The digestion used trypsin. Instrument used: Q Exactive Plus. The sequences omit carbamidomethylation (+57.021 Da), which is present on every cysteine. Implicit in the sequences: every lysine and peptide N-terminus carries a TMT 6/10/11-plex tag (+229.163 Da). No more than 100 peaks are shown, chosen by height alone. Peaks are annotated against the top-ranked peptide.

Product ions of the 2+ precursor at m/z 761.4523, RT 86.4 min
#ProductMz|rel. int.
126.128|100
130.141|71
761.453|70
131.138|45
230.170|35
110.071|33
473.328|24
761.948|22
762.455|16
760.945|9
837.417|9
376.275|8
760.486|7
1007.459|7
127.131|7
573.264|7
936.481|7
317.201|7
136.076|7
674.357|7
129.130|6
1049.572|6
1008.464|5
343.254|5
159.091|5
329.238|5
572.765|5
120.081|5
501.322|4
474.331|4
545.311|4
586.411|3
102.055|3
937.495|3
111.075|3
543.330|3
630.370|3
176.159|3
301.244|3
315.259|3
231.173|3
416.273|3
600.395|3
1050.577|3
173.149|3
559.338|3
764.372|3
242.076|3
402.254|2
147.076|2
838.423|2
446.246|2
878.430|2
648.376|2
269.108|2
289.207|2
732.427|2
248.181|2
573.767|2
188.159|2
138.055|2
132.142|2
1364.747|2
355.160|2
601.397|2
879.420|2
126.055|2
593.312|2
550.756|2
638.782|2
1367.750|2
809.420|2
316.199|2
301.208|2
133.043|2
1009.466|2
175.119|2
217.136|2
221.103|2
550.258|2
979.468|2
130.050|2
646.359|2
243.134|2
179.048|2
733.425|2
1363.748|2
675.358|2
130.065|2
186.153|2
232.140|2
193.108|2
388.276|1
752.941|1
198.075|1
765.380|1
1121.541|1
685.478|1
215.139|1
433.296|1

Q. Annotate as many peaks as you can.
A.
| m/z | ion |
|---|---|
| 376.275 | y1 |
| 473.328 | y2 |
| 586.411 | y3 |
| 685.478 | y4 |
| 317.201 | b1 |
| 416.273 | b2 |
| 545.311 | b3 |
| 674.357 | b4 |
| 837.417 | b5 |
| 936.481 | b6 |
| 1049.572 | b7 |
| 289.207 | a1 |
| 388.276 | a2 |
| 646.359 | a4 |
| 809.420 | a5 |
| 752.941 | p-NH3++ |
| 761.453 | p++ |
| 102.055 | imm E |
| 136.076 | imm Y |
| 230.170 | cleaved tag |
| 126.128 | reporter |
| 127.131 | reporter |
| 129.130 | reporter |
| 130.141 | reporter |
| 131.138 | reporter |
| 132.142 | reporter 13C |
| 231.173 | cleaved tag 13C |
| 474.331 | y2 13C |
| 675.358 | b4 13C |
| 838.423 | b5 13C |
| 1050.577 | b7 13C |

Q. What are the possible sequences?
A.
1) SVEEYVLPK - very high, 99%

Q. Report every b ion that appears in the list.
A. b1, b2, b3, b4, b5, b6 and b7.

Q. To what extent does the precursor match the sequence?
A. Theory gives m/z 761.4501; the error is then +2.9 ppm.

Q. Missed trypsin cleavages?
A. None were missed.